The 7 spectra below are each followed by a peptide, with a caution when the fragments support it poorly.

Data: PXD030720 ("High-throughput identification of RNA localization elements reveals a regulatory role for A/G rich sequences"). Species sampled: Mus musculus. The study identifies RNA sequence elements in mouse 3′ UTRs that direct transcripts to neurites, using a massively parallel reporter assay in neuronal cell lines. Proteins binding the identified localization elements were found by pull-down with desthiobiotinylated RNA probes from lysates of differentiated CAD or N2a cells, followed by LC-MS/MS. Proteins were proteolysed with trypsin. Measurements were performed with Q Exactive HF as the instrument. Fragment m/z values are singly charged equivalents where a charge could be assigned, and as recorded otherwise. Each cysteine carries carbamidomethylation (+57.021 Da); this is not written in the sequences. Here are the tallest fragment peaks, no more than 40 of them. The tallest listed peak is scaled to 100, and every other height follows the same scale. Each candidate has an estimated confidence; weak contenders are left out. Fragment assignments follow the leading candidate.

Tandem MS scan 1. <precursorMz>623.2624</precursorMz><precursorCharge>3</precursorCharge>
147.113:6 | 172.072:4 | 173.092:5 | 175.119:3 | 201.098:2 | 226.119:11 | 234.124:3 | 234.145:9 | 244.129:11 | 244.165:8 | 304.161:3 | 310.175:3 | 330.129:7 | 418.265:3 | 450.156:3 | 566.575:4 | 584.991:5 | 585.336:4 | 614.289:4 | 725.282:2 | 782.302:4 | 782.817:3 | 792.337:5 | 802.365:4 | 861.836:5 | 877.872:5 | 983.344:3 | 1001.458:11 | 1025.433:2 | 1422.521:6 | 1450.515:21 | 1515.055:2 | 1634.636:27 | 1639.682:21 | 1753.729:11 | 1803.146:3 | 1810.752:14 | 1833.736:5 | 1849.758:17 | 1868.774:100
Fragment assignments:
- 147.113: y1
- 172.072: b3
- 234.145: y2
- 418.265: y4
- 1422.521: a17
- 1450.515: b17
- 1634.636: b19
- 1639.682: y17
- 1753.729: y19
- 1810.752: y20
Putative IDs:
1. GGGGGGGGPGGEQETQELASK, carrying a calcium ion in place of two protons (+37.947 Da) at an undetermined site - low, 40%
2. another sequence or form - low, 60%
Observed mass: 1866.765 Da

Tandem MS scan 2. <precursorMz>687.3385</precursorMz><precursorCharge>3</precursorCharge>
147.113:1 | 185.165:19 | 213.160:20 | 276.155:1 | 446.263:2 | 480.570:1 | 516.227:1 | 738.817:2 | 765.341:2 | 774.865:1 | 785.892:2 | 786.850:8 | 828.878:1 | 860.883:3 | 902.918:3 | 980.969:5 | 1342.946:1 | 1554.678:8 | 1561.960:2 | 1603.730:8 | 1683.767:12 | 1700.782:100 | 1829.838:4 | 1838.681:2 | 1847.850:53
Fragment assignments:
- 147.113: y1
- 185.165: a2
- 213.160: b2
- 276.155: y2
- 446.263: y4
- 765.341: y13-NH3++
- 980.969: y17++
- 1603.730: y14
- 1683.767: y15-NH3
- 1700.782: y15
- 1829.838: y16-H2O
- 1847.850: y16
Putative IDs:
1. VLFPGNSTQYNILEGLEK, carrying a calcium ion in place of two protons (+37.947 Da) at an undetermined site - low, 40%
2. another sequence or form - low, 60%
Observed mass: 2058.994 Da

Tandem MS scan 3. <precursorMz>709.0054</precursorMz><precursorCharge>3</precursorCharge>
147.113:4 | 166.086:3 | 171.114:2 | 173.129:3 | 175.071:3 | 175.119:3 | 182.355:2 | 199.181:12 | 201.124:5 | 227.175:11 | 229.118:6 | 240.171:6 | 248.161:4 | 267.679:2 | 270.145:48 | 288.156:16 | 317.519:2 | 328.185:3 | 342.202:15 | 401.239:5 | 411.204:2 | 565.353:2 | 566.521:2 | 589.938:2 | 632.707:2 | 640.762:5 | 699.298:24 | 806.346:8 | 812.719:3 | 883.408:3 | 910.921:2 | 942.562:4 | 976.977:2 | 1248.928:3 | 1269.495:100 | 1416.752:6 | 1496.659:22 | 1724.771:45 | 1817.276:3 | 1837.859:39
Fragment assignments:
- 147.113: y1
- 173.129: int(SI-CO)
- 175.071: b2
- 199.181: int(IL-CO)
- 201.124: int(SI)
- 227.175: int(IL)
- 229.118: int(LD)
- 248.161: y2
- 270.145: b3-H2O
- 288.156: b3
- 328.185: int(LDV)
- 342.202: int(LLD)
- 401.239: b4
- 699.298: y11++
- 806.346: y13++
- 910.921: y15-NH3++
- 1269.495: y10
- 1496.659: y12
- 1724.771: y14
- 1837.859: y15
Putative IDs:
1. SSILLDVKP(+15.99)WDDETDM(+15.99)TK - very low, 35%
2. SSILLDVKPW(+15.99)DDETDM(+15.99)TK - very low, 30%
3. another sequence or form - very low, 35%
Observed mass: 2123.994 Da

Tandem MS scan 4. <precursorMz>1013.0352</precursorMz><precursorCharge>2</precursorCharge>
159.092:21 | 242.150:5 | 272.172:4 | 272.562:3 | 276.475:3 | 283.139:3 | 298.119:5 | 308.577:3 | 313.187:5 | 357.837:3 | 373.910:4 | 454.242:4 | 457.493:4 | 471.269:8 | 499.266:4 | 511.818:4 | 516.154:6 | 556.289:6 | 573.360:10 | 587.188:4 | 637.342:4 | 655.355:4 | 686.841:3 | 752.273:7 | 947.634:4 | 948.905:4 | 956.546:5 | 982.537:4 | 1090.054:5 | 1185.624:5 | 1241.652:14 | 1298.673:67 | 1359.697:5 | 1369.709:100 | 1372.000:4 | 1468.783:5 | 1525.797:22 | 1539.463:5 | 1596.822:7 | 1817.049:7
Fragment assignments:
- 159.092: imm. W
- 242.150: b3
- 471.269: a5
- 499.266: b5
- 556.289: b6
- 573.360: y5
- 637.342: b7-H2O
- 655.355: b7
- 956.546: y10
- 1241.652: y15
- 1298.673: y16
- 1369.709: y17
- 1468.783: y18
- 1525.797: y19
- 1596.822: y20
Putative IDs:
1. GALWAGVAGGGGGGPGTGAAELLK at M+1 - high, 90%
Formula: C89H142N26O28 | Protein's organism: Mus musculus | Observed mass: 2024.056 Da (M+1 peak)

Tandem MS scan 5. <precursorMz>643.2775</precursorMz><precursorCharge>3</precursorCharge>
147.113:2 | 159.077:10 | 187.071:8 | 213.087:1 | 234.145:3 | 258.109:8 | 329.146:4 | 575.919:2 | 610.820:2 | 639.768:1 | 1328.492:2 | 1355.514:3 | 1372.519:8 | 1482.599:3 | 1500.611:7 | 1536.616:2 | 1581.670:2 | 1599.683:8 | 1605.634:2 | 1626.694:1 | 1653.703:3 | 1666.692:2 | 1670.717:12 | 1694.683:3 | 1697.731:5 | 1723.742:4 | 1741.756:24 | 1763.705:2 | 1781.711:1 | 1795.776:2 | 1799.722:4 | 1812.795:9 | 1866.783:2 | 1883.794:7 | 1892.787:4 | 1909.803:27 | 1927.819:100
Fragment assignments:
- 147.113: y1
- 159.077: a2
- 187.071: b2
- 234.145: y2
- 258.109: b3
- 329.146: b4
- 639.768: b12++
- 1372.519: y12
- 1482.599: y13-H2O
- 1500.611: y13
- 1536.616: b14
- 1581.670: y14-H2O
- 1599.683: y14
- 1605.634: b15-H2O
- 1653.703: y15-NH3
- 1666.692: a16
- 1670.717: y15
- 1694.683: b16
- 1723.742: y16-H2O
- 1741.756: y16
- 1763.705: b17-H2O
- 1781.711: b17
- 1795.776: y17-NH3
- 1812.795: y17
- 1927.819: parent
Putative IDs:
1. DAAAVKPTENNEEESASK + a calcium ion in place of two protons (+37.947 Da) (site open) - high, 90%
Protein's organism: Mus musculus | Observed mass: 1926.811 Da

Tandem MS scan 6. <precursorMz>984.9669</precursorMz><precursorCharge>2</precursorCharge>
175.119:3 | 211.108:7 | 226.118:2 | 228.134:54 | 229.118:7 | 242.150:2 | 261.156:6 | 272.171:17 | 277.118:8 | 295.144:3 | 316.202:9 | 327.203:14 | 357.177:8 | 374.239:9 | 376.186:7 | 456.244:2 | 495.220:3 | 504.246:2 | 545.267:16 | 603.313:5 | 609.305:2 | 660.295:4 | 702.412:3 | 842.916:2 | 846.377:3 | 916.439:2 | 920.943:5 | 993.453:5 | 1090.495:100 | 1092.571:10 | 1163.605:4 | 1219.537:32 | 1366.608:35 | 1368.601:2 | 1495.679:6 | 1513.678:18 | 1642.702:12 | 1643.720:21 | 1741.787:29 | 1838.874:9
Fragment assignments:
- 175.119: y1
- 211.108: b2-NH3
- 228.134: b2
- 229.118: int(VE)
- 272.171: y2
- 277.118: int(EF)
- 295.144: int(FF)
- 327.203: b3
- 357.177: int(QVE)
- 376.186: int(VEF)
- 456.244: b4
- 504.246: int(QVEF)
- 545.267: y5
- 603.313: b5
- 660.295: y6
- 846.377: y7
- 1090.495: y9
- 1219.537: y10
- 1366.608: y11
- 1513.678: y12
- 1741.787: y14
Putative IDs:
1. VQVEFFEPFWDSGEPR - high, 90%
Formula: C93H125N21O27 | Protein's organism: Mus musculus | Observed mass: 1967.919 Da

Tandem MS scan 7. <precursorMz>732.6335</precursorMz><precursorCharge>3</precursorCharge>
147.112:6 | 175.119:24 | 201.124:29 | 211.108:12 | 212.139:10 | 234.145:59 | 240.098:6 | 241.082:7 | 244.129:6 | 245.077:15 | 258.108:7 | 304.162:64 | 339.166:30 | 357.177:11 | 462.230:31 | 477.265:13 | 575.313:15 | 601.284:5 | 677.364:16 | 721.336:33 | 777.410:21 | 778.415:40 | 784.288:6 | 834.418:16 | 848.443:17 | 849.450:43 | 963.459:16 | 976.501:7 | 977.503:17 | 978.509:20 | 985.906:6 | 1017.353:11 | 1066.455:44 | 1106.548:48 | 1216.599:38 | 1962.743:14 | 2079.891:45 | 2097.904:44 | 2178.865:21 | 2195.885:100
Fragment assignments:
- 147.112: y1
- 212.139: b2-H3PO4
- 234.145: y2
- 477.265: y4
- 721.336: y6
- 834.418: y7
- 963.459: y8
- 1017.353: b8
- 1962.743: b16
- 2195.885: parent
Putative IDs:
1. KT(+79.97)SFDENDSEELEDKDSK - low, 45%
2. KTS(+79.97)FDENDSEELEDKDSK - very low, 35%
3. another sequence or form - very low, 20%
Observed mass: 2194.879 Da